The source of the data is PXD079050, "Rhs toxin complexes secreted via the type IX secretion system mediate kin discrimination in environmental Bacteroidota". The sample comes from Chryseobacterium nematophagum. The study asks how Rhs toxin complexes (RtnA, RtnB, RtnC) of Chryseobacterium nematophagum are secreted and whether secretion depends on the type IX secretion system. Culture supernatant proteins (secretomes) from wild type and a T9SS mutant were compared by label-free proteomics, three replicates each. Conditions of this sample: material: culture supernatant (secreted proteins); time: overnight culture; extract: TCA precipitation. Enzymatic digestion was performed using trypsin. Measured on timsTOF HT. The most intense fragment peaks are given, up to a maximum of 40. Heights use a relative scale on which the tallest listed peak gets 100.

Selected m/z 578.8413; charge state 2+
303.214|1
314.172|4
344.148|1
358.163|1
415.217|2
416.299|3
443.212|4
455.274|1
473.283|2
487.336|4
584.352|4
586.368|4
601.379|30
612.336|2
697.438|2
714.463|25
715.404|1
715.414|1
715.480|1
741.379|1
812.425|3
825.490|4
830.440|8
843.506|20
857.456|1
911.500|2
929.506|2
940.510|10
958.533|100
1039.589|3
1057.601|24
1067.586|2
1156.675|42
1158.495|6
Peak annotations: 303.214 y2 +RK | 416.299 y3 +L | 487.336 y4 +A | 601.379 y5 +N | 714.463 y6 +I | 843.506 y7 +E | 958.533 y8 +D | 1057.601 y9 +V | 314.172 b3 +VVD | 443.212 b4 +E | 741.379 b7 +INA | 584.352 y5-17 | 697.438 y6-17 | 825.490 y7-18 | 1039.589 y9-18 | 415.217 a4 | 1156.675 p | 344.148 int. VDE | 358.163 int. DEI | 455.274 int. NALR
Best hit: VVDEINALRK [firm, 99%]
Calculated monoisotopic mass: 1155.6612 Da
Precursor mass error: +5.9 ppm
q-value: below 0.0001
Order not shown by the fragments: R9-K10